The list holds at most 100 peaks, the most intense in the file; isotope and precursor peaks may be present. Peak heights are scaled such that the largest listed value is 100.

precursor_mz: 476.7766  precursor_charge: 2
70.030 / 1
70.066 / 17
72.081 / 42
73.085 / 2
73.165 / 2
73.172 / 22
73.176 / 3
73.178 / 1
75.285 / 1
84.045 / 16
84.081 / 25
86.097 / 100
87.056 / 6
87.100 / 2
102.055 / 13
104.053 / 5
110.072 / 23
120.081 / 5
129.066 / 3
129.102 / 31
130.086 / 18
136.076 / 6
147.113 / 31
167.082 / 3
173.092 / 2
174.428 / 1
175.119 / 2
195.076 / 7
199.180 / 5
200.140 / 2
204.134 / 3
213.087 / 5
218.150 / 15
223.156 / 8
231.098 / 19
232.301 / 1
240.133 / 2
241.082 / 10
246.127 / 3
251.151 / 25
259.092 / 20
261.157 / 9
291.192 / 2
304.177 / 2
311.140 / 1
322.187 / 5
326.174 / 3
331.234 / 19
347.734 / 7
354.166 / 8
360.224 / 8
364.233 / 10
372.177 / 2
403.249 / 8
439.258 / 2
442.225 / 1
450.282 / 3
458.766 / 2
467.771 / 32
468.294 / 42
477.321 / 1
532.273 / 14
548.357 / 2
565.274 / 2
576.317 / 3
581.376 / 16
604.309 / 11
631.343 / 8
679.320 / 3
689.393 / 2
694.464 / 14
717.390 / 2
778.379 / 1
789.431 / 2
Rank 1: EELIHLAK
Confidence: 99%
Alternatives: none in contention
Modified residues: none | Chemical formula: C43H73N11O13 | Calculated mass: 951.5389 Da | Precursor mass error: -0.3 ppm | Explained intensity: 72% | Protein's organism: Nematostella vectensis | Precursor neutral mass: 951.539 Da | Order not shown by the fragments: none
Marked peaks:
86.097  imm. L/I
468.294  y4
467.771  precursor-H2O++
147.113  y1
129.102  y1-H2O
84.081  imm. K-NH3
251.151  int(IH)
110.072  imm. H
259.092  b2
331.234  y3
231.098  a2
130.086  y1-NH3
581.376  y5
84.045  imm. E-H2O
218.150  y2
694.464  y6
102.055  a1
604.309  b5-H2O
364.233  int(LIH)
241.082  b2-H2O
354.166  b3-H2O
403.249  y7-H2O++
223.156  int(IH-CO)
347.734  y6++
322.187  int(HLA)
450.282  y4-H2O
291.192  y5++
87.100  imm. L/I isotope
372.177  b3
717.390  b6-H2O
200.140  y2-H2O
477.321  int(LIHL)

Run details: Species: Nematostella vectensis. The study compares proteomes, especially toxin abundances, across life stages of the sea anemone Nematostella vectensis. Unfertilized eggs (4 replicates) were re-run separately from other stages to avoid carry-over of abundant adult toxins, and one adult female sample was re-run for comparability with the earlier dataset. The proteins were cleaved with trypsin. Recorded on Q Exactive. Multiply charged fragments may be listed at their singly charged m/z, since the data were charge-deconvoluted.